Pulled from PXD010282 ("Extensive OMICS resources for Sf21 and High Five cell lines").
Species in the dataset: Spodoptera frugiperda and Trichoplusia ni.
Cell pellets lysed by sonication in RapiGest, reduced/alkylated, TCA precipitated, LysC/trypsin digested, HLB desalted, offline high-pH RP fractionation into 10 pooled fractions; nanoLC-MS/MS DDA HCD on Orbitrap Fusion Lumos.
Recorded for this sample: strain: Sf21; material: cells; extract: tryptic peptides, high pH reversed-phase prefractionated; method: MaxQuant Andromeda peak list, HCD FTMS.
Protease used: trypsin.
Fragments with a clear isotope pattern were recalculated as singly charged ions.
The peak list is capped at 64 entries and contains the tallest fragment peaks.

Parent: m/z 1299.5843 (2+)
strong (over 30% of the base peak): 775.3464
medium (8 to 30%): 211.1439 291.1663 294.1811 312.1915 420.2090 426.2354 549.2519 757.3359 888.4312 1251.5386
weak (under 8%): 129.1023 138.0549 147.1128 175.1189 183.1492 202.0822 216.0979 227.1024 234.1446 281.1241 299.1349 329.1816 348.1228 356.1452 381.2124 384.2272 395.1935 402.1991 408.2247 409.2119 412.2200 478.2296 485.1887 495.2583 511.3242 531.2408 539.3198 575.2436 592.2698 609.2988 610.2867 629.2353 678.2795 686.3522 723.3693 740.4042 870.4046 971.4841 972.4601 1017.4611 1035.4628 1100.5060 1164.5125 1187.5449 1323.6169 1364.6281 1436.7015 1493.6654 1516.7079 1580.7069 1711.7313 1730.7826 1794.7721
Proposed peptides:
1. NSPLTNIM[Oxidation]MSELSEM[Oxidation]IPEEEGSK - 0.98
Mods: oxidation on M8 and oxidation on M15
Molecular formula: C106H176N26O43S3
Intensity explained: 88%
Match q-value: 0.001
Neutral mass: 2597.154 Da
What each peak is:
  775.3464 y(7)
  291.1663 y(3)
  420.2090 y(4)
  549.2519 y(5)
  757.3359 y(7)-H2O
  426.2354 int(PLTN)
  888.4312 y(8)
  312.1915 int(PLT)
  1251.5386 y(11)
  211.1439 int(PL)
  294.1811 int(PLT-H2O)
  539.3198 int(PLTNI)
  183.1492 int(PL-CO)
  299.1349 b(3)
  1035.4628 y(9)
  485.1887 int(PEEE)
  1794.7721 y(16)-CH4SO
  1580.7069 y(14)
  1187.5449 y(11)-CH4SO
  723.3693 b(7)-NH3
  356.1452 int(PEE)
  129.1023 y(1)-H2O
  281.1241 b(3)-H2O
  1364.6281 y(12)
  147.1128 y(1)
  1516.7079 y(14)-CH4SO
  227.1024 int(PE)
  610.2867 b(6)-NH3
  531.2408 y(5)-H2O
  1164.5125 y(10)
  1711.7313 y(15)
  402.1991 y(4)-H2O
  870.4046 b(8)-NH3
  216.0979 int(TN)
  202.0822 b(2)
  412.2200 b(4)
  329.1816 int(LTN)
  1100.5060 y(10)-CH4SO
  686.3522 int(PLTNIM[Oxidation])
  1493.6654 y(13)
  1017.4611 y(9)-H2O
  495.2583 b(5)-H2O
  348.1228 int(MSE)
  234.1446 y(2)
  395.1935 b(4)-NH3
  609.2988 b(6)-H2O
  384.2272 a(4)